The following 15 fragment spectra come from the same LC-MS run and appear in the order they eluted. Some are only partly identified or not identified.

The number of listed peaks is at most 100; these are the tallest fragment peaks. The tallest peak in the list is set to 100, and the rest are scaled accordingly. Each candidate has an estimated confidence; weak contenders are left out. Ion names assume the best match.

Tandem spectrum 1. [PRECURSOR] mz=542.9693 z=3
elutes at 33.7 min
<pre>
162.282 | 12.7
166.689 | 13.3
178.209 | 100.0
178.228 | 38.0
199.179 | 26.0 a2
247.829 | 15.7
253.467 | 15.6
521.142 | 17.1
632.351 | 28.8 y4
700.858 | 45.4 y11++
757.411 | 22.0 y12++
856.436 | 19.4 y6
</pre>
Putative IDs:
1. LLDKTTVSHNTK[+114.0429]R [90%]
Theoretical neutral mass: 1625.8849 Da | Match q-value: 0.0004 | Organism: Homo sapiens

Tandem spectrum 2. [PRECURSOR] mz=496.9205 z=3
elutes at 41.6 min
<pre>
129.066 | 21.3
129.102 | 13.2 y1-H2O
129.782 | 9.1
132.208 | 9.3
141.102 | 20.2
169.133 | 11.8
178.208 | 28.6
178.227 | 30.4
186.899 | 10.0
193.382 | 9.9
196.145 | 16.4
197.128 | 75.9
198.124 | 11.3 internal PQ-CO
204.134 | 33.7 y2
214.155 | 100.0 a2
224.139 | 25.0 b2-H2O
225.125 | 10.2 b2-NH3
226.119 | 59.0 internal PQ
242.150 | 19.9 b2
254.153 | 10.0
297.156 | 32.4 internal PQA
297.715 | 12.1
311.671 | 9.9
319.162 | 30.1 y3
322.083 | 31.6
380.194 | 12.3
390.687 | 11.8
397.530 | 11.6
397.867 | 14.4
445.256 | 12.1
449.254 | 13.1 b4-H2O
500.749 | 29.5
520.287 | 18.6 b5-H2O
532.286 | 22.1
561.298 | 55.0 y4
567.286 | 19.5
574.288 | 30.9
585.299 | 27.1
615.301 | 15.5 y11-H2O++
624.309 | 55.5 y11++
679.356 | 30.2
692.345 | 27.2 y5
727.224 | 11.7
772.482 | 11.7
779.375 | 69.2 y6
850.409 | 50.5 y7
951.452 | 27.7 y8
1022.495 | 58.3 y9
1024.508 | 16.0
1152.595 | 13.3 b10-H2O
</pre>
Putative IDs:
1. QIPQATASMK[+114.0429]DGK [99%]
Theoretical neutral mass: 1487.7402 Da | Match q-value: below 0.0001 | Organism: Homo sapiens

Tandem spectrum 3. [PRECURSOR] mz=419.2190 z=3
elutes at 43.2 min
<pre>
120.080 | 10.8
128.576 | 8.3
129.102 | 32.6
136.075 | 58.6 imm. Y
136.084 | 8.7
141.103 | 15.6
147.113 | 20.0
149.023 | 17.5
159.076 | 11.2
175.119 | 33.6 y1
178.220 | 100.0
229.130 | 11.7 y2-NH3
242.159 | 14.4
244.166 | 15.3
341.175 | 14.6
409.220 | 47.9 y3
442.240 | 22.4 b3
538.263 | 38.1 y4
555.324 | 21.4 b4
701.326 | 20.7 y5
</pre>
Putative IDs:
1. K[+114.0429]QALYEYAR [99%]
Theoretical neutral mass: 1254.6357 Da | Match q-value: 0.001 | Organism: Homo sapiens

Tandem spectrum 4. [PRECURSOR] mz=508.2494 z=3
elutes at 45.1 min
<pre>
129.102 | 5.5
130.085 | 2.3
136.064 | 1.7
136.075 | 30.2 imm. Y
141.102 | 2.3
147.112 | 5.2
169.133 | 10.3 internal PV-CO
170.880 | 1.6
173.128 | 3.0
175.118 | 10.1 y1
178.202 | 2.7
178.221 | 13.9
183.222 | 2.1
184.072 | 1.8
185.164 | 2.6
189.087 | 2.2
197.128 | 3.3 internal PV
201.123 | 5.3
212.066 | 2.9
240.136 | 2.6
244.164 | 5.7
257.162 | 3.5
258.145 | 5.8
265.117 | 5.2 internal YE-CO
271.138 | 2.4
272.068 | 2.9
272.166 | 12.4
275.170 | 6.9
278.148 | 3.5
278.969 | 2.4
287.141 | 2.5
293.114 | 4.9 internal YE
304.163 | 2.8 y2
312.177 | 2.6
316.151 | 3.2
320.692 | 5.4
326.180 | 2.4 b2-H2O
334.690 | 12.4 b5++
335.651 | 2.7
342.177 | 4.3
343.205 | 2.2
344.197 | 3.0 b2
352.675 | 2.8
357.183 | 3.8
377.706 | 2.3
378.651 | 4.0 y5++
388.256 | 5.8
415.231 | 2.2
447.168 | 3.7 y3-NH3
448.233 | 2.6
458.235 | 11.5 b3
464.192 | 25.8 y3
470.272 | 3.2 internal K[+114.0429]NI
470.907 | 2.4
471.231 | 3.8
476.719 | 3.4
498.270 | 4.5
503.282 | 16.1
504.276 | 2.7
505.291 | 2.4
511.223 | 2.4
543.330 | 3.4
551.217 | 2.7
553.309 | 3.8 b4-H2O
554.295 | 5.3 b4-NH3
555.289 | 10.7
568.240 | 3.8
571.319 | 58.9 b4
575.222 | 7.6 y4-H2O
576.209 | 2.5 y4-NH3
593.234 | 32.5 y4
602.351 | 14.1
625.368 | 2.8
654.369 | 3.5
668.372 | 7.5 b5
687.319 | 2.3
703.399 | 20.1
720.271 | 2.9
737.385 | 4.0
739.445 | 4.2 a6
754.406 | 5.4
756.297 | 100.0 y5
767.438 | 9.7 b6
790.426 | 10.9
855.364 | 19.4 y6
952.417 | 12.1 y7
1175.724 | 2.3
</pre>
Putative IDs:
1. TK[+114.0429]NIPVYEC[+57.0215]ER [99%]
Theoretical neutral mass: 1521.7246 Da | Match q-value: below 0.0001 | Organism: Homo sapiens

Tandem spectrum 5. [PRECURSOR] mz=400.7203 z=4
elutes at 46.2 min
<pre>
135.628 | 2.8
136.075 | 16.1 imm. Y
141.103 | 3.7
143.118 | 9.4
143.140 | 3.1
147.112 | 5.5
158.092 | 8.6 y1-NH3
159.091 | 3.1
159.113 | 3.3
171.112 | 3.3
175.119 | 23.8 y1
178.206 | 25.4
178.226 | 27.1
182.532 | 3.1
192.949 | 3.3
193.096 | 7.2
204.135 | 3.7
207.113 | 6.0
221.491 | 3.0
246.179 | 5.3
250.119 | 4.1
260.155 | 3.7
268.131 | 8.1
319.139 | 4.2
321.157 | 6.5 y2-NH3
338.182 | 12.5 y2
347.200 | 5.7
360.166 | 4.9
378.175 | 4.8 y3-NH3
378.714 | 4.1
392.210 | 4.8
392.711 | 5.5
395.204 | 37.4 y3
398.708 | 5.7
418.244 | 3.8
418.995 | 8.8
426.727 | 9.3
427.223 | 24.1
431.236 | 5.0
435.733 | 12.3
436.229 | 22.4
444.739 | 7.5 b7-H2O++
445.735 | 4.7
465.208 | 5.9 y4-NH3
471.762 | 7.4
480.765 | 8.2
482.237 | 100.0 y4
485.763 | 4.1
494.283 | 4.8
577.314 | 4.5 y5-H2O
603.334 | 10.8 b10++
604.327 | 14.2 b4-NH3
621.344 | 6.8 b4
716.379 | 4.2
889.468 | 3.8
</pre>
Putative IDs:
1. QK[+114.0429]IHPTSVISGYR [90%]
Theoretical neutral mass: 1598.8529 Da | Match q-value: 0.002 | Organism: Homo sapiens

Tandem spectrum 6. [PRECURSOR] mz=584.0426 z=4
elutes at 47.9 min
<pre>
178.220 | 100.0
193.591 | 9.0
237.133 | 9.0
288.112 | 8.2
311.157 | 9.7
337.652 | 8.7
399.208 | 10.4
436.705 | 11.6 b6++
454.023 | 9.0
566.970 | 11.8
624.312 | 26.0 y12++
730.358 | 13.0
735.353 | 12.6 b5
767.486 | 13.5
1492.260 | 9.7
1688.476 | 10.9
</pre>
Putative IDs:
1. FK[+114.0429]MDVHITPGTHASEHAVNK [60%]

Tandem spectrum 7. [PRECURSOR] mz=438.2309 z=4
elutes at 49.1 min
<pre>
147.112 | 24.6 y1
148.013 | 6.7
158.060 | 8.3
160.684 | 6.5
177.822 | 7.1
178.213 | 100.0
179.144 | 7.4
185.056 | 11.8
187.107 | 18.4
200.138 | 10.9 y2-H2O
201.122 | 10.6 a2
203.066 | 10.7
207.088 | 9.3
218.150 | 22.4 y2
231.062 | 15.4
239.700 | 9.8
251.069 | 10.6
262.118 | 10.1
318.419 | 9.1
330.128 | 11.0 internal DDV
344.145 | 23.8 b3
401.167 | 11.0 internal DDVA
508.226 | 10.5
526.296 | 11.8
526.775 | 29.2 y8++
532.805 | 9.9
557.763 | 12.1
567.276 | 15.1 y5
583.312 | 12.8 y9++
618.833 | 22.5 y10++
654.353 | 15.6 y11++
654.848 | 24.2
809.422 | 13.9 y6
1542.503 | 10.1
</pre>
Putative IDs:
1. IDDVAALDKK[+114.0429]GYEAK [80%]
2. IDDVAALDK[+114.0429]KGYEAK [15%]
These differ only in where the modification sits.
Organism: Homo sapiens

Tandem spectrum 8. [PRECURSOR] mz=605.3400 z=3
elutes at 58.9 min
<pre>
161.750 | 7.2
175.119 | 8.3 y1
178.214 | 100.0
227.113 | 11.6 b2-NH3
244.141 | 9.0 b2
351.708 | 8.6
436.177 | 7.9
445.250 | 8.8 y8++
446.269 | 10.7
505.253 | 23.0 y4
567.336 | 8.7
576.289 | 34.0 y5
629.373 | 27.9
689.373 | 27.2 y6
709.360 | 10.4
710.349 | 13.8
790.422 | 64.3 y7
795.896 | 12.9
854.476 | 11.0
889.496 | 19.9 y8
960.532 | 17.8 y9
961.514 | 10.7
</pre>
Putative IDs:
1. SRPGTLK[+114.0429]AVTLAGSWR [99%]
Theoretical neutral mass: 1812.9959 Da | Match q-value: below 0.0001 | Organism: Homo sapiens

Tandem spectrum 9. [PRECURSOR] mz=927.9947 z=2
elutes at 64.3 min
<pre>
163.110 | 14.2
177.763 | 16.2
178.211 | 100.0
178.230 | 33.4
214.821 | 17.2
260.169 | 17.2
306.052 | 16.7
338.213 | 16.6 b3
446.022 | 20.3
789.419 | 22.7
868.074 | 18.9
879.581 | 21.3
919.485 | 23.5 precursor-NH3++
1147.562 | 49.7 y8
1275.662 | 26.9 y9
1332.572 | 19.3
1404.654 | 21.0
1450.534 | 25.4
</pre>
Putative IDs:
1. [-17.0265]-QIILEKEETEELK[+114.0429]R [55%]

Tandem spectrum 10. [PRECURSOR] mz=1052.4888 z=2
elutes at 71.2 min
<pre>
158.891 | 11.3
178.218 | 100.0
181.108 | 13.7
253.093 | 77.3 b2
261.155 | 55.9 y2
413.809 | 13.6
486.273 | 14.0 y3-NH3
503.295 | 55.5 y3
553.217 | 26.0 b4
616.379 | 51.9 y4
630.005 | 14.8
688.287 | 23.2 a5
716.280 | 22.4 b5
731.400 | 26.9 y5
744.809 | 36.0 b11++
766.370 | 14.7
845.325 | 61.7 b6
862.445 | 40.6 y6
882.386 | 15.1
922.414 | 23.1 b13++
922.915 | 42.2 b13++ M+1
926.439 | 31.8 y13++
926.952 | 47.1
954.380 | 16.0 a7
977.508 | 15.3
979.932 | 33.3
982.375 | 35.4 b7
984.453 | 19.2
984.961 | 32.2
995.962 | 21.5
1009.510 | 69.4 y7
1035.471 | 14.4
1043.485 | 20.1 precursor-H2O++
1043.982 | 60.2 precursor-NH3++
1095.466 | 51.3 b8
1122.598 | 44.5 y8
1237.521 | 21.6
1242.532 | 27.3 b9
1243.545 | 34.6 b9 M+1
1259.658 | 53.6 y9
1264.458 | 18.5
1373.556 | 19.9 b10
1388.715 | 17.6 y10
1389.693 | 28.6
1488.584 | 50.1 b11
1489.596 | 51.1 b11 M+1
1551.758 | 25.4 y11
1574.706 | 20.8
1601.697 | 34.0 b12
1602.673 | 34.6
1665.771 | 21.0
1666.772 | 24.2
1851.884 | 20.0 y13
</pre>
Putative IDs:
1. HDWNYEHLFMDIK[+114.0429]NK [98%]
Theoretical neutral mass: 2102.9632 Da | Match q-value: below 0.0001 | Organism: Homo sapiens

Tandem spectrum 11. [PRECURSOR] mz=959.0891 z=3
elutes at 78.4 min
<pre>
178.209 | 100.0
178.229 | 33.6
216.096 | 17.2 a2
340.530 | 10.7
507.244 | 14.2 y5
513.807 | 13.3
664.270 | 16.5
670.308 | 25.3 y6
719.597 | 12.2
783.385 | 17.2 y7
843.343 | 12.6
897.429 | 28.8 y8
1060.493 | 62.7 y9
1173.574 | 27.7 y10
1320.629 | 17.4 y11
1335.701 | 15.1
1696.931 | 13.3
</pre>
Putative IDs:
1. NEK[+114.0429]C[+57.0215]HDYYTTEFLYNLYSSEGK [90%]
Theoretical neutral mass: 2874.2443 Da | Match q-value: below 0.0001 | Organism: Homo sapiens

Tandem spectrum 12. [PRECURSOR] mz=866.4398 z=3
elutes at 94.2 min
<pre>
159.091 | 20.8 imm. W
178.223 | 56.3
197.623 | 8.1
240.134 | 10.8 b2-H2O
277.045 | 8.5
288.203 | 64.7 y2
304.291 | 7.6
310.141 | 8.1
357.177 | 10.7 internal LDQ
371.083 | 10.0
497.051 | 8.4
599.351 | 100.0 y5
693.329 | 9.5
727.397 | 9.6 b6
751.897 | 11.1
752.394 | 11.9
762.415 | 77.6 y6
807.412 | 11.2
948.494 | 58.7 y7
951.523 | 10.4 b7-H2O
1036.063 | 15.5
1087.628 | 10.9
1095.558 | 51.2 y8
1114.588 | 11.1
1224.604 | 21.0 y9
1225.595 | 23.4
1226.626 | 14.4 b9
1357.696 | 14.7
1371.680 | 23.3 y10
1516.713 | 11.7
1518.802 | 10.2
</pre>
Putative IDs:
1. EKLDQLK[+114.0429]QEFEFWYPVDLR [90%]
Theoretical neutral mass: 2596.2962 Da | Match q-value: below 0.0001 | Organism: Homo sapiens

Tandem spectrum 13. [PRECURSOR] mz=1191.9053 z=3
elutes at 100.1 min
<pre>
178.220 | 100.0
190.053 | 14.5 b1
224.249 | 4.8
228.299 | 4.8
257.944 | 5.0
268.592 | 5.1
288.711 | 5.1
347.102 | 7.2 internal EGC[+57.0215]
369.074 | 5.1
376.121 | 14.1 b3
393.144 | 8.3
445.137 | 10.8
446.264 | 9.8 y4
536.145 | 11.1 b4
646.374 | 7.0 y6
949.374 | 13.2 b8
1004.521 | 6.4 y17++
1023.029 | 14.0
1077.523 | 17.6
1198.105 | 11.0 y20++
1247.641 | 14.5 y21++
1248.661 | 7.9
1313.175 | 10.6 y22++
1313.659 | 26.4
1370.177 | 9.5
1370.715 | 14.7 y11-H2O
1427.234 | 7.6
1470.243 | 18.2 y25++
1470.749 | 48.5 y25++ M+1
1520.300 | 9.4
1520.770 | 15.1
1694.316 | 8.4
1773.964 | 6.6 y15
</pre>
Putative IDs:
1. [+42.0106]-M[+15.9949]EGC[+57.0215]VSNLMVC[+57.0215]NLAYSGKLEELK[+114.0429]ESILADK [70%]
2. [+42.0106]-M[+15.9949]EGC[+57.0215]VSNLMVC[+57.0215]NLAYSGK[+114.0429]LEELKESILADK [20%]
These differ only in where the modification sits.
Organism: Homo sapiens

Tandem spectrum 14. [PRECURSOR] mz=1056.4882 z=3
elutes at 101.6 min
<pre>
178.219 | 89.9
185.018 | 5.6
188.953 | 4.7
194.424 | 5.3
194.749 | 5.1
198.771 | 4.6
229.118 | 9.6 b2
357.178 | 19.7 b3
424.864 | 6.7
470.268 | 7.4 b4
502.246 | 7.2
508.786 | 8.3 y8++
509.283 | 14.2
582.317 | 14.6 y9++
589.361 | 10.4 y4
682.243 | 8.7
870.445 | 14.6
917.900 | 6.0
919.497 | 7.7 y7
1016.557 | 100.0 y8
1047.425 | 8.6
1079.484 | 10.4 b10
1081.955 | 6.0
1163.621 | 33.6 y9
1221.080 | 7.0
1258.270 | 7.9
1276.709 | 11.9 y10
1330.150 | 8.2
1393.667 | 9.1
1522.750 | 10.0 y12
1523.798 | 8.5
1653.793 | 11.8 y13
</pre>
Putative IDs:
1. VEQLC[+57.0215]SGAAYC[+57.0215]QFMDMLFPGC[+57.0215]ISLK[+114.0429]K [90%]
Theoretical neutral mass: 3166.4418 Da | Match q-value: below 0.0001 | Organism: Homo sapiens

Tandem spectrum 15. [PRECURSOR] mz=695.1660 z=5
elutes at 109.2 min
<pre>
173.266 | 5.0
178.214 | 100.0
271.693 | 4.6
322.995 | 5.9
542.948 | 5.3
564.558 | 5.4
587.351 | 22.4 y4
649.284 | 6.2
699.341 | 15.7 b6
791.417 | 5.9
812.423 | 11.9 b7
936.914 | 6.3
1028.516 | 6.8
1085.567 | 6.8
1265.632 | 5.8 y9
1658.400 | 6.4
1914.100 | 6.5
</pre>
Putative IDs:
1. GRDLEQILSQYITFVKPAFEEFC[+57.0215]LPTK[+114.0429]K [55%]

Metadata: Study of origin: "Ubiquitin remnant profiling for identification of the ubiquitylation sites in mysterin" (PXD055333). organism=Homo sapiens. Sample details: strain: HEK293T; material: cells; genotype: mysterin RING finger mutant (H4014N) overexpression; extract: K-ε-GG ubiquitin remnant peptide enrichment. Digested with trypsin. Data were collected with HCD fragmentation on Orbitrap Fusion Lumos.